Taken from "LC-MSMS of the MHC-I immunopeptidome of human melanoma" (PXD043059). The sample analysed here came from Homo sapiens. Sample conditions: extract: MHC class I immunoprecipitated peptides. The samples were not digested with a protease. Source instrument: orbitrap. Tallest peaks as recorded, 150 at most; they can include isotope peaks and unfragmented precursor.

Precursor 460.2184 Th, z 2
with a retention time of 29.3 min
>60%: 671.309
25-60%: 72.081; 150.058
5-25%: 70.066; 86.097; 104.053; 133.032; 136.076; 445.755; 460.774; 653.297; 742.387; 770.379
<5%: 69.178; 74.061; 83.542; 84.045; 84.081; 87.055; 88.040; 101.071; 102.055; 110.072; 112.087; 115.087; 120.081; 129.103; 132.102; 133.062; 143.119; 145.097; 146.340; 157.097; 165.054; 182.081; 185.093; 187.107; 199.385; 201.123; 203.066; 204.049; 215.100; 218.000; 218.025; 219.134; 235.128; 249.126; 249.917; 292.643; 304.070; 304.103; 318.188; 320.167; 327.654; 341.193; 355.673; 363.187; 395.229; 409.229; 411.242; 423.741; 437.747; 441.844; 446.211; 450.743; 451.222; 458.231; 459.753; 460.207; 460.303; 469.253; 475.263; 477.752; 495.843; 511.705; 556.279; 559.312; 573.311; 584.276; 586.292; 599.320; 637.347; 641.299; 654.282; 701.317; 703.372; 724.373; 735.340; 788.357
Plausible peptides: {"SPRQSDVM": 0.99}
Calculated mass: 918.4229 Da
Explained intensity: 67%
Cleavages seen: 6 of 7
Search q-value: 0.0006
Species: Homo sapiens
Order not shown by the fragments: S1-P2
Peak annotations: 70.066 is immonium P, 72.081 is immonium V, 84.045 is immonium Q-NH3, 88.040 is immonium D, 101.071 is immonium Q, 104.053 is immonium M, 112.087 is immonium R-NH3, 150.058 is y1, 157.097 is a2, 185.093 is b2, 187.107 is internal DV-CO, 203.066 is internal SD, 215.100 is internal DV, 235.128 is b4²⁺, 249.126 is y2, 341.193 is b3, 469.253 is b4, 556.279 is b5, 584.276 is internal PRQSD, 653.297 is b6-H2O, 654.282 is b6-NH3, 671.309 is b6, 735.340 is y6, 742.387 is a7, 770.379 is b7